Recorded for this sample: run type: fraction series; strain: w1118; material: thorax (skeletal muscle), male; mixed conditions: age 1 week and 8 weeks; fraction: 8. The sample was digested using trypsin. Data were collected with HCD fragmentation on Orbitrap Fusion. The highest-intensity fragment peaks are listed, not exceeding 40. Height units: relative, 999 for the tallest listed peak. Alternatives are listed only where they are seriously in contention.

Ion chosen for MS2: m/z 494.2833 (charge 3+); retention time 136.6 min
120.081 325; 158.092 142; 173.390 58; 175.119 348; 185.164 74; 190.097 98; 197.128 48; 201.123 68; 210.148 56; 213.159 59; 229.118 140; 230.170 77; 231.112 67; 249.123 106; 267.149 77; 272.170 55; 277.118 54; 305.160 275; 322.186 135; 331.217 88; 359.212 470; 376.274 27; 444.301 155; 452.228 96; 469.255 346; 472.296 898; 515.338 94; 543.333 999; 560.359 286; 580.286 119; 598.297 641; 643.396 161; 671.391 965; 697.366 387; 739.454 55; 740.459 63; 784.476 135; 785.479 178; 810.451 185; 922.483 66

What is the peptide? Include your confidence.
[TMT6plex]-ELAQLVEFFR (prob. 99%)

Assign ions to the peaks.
b3+ 543.333
b4+ 671.391
b2+ 472.296
y4+ 598.297
b1+ 359.212
y5+ 697.366
y1+ 175.119
y3+ 469.255
imm(F) 120.081
y2-NH3+ 305.160
y6+ 810.451
a4+ 643.396
a2+ 444.301
y1-NH3+ 158.092
internal VE 229.118
y2+ 322.186
b5+ 784.476
y4-H2O+ 580.286
internal EF-CO 249.123
y3-NH3+ 452.228
a3+ 515.338
a1+ 331.217
tag ion 230.170
internal LV-CO 185.164
internal VE-CO 201.123
internal LV 213.159
internal EF 277.118

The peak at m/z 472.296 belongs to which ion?
m/z: 472.296 | Ion: b2+ | Description: the first 2 residues (EL), charge 1+

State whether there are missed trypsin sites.
Missed sites: 0.

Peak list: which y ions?
y1, y2, y3, y4, y5 and y6.

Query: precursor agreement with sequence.
Calculated m/z 494.2836 implies an error of -0.5 ppm.